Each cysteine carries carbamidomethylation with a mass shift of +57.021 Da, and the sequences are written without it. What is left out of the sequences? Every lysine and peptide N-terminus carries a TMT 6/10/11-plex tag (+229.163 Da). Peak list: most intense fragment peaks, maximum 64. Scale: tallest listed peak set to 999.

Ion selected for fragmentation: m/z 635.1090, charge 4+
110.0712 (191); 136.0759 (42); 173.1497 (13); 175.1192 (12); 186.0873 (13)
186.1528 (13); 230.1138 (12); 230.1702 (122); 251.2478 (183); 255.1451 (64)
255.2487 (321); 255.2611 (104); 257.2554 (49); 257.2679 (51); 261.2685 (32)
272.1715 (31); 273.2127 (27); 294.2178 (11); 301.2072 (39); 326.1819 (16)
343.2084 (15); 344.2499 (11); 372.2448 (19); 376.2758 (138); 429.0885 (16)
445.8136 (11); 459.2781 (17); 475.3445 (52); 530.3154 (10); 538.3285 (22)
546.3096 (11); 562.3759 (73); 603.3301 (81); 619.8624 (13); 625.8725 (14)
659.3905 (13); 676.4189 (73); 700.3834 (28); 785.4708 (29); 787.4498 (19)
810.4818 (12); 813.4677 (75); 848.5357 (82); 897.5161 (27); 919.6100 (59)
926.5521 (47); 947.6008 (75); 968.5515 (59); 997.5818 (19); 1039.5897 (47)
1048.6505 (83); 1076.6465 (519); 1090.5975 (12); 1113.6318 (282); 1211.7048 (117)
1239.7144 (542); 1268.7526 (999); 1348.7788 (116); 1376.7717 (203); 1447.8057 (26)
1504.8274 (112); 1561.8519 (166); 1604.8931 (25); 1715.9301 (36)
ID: KFNVEYHAGGATQNSVK - secure
Monoisotopic mass: 2536.4007 Da | Matched intensity: 49% | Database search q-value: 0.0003 | Observed mass: 2536.407 Da | Residues whose order the peaks leave open: F2-N3, A11-Q13
Marked peaks: 110.0712 H immonium; 136.0759 Y immonium; 186.0873 AGG internal; 230.1138 TQ internal; 230.1702 whole tag; 294.2178 b1^2; 376.2758 y1; 475.3445 y2; 530.3154 b5-NH3^2; 562.3759 y3; 659.3905 y4-NH3; 676.4189 y4; 787.4498 y5-NH3; 848.5357 b3; 919.6100 a4; 947.6008 b4; 1048.6505 a5; 1076.6465 b5; 1090.5975 y9; 1239.7144 b6; 1348.7788 a7; 1376.7717 b7; 1447.8057 b8; 1504.8274 b9; 1561.8519 b10; 1715.9301 b12-H2O

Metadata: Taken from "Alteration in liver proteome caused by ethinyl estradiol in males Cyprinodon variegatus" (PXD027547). The sample is from Cyprinodon variegatus. The study asks how the synthetic estrogen ethinyl estradiol changes the liver proteome of adult male sheepshead minnow. Fish were exposed to 100 ng/L ethinyl estradiol or a DMSO solvent control for 7 days. Five pools per treatment, each of three fish, were labelled in one TMT10-plex set and split into 8 fractions. Conditions of this sample: run type: fraction series; material: liver; sex: male; TMT mix: 5 ethinyl estradiol 100 ng/L pools and 5 solvent control (DMSO) pools; time: 7 days exposure. The protein sample was treated with trypsin for digestion. Instrument for these spectra: LTQ Orbitrap Elite.